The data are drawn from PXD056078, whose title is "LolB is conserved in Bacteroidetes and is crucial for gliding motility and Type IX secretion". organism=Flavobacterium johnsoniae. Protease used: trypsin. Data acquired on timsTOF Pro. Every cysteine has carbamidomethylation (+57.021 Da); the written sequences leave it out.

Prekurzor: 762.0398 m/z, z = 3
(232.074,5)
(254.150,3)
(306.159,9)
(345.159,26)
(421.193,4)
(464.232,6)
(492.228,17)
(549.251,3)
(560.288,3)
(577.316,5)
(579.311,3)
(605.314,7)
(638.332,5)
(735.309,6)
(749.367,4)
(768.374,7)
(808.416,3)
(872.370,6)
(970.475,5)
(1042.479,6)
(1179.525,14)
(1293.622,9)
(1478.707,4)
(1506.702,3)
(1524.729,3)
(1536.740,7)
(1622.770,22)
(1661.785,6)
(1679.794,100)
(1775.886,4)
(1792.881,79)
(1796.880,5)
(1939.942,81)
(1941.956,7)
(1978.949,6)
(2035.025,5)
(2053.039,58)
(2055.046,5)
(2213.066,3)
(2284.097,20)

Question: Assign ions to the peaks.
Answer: 232.074 [b2] | 306.159 [y2] | 345.159 [b3] | 421.193 [y3] | 464.232 [a4] | 492.228 [b4] | 549.251 [y4] | 577.316 [a5] | 605.314 [b5] | 735.309 [y6] | 749.367 [b7] | 768.374 [y14^2] | 872.370 [y7] | 970.475 [y18^2] | 1042.479 [y9] | 1179.525 [y10] | 1478.707 [y13] | 1622.770 [y15] | 1661.785 [y16-H2O] | 1679.794 [y16] | 1792.881 [y17] | 1939.942 [y18] | 1978.949 [b19] | 2035.025 [y19-H2O] | 2053.039 [y19] | 2213.066 [y20] | 2284.097 [precursor]

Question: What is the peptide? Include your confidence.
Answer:
  ACLFLGSGSVIHGLHGEQDMR	99%

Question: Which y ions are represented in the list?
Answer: y2, y3, y4, y6, y7, y9, y10, y13, y14, y15, y16, y17, y18, y19 and y20.

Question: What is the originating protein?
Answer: NADH-quinone oxidoreductase subunit L (BKM63_07110, A0A1J7CM30), residues 344 to 364; it is shared, with other genes numbering 1.